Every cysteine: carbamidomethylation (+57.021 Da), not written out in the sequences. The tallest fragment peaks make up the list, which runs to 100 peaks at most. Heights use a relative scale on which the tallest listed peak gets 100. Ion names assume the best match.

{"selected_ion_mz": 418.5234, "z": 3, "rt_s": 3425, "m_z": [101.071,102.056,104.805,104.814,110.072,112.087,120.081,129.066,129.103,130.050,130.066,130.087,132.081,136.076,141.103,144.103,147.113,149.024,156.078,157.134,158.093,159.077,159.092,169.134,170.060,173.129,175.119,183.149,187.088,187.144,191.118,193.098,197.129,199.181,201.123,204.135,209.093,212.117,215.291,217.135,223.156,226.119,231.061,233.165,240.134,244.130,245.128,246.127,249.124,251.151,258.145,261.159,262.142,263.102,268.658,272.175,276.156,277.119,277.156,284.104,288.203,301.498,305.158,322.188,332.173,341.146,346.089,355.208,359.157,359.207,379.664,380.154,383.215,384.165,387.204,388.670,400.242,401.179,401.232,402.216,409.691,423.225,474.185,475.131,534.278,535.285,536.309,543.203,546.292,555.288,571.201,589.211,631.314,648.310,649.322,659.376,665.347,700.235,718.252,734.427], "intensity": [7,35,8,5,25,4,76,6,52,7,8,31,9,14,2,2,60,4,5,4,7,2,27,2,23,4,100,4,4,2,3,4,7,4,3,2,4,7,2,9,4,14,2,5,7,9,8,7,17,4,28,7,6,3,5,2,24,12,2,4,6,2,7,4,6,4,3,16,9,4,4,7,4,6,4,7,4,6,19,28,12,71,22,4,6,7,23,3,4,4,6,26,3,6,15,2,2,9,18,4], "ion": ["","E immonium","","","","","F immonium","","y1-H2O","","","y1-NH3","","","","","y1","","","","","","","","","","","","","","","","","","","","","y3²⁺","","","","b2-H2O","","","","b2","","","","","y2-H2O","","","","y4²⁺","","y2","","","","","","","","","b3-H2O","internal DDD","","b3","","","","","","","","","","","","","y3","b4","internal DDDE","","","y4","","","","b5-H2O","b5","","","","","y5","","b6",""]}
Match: DKDDDEIFEK, 0.99
Formula: C53H80N12O23 | Error: +1.9 ppm | Matched intensity: 46% | Cleavages seen: 8 of 9 | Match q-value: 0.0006 | Source protein: Eukaryotic translation initiation factor 4 gamma 1 (EIF4G1, A0A8V0Z8Y0) | Location: 897-906 | Order not fixed by the main ion series: D1-K2

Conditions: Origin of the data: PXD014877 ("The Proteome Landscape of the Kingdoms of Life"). Proteins were digested with trypsin. The spectra come from Q Exactive, and fragmentation was by HCD.